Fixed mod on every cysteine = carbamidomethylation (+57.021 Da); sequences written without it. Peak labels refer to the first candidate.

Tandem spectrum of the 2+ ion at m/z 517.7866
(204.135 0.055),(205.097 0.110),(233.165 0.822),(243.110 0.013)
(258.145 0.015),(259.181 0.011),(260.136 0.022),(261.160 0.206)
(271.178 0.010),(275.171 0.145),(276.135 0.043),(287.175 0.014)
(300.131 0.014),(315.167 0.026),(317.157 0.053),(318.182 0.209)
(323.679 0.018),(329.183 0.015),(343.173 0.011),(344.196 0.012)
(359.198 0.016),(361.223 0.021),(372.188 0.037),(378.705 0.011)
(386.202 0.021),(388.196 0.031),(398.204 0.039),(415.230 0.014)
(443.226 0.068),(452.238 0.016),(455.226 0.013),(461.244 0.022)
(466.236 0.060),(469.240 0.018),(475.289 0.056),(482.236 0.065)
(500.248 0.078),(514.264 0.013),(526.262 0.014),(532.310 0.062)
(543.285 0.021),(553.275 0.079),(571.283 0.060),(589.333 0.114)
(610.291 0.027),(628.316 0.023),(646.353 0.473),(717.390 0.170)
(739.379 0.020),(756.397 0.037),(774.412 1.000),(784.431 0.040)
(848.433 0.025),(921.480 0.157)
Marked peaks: 204.135: y2+; 275.171: y3+; 475.289: y4+; 532.310: y5+; 589.333: y6+; 646.353: y7+; 323.679: y7++; 717.390: y8+; 359.198: y8++; 774.412: y9+; 921.480: y10+; 461.244: y10++; 261.160: b2+; 318.182: b3+; 258.145: y3-NH3+; 315.167: y7-NH3++; 372.188: b8-NH3++; 233.165: a2+; 205.097: int FG; 243.110: int GAGG; 276.135: int FGA; 329.183: int GK[Lactyl]A; 386.202: int GGK[Lactyl]A
Plausible peptides: {"LFGAGGGK[Lactyl]AGK": 0.75}
Observed mass: 1033.559 Da

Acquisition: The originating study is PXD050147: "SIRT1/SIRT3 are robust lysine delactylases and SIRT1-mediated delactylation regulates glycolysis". The sample was obtained from Homo sapiens. Conditions of this sample: strain: HepG2; material: cells; health: hepatoblastoma; genotype: SIRT1 knockout; extract: lysine lactylation peptide enrichment (pan anti-Kla). Protein cleavage by trypsin. The measurements used Q Exactive HF as the mass spectrometer and HCD for fragmentation.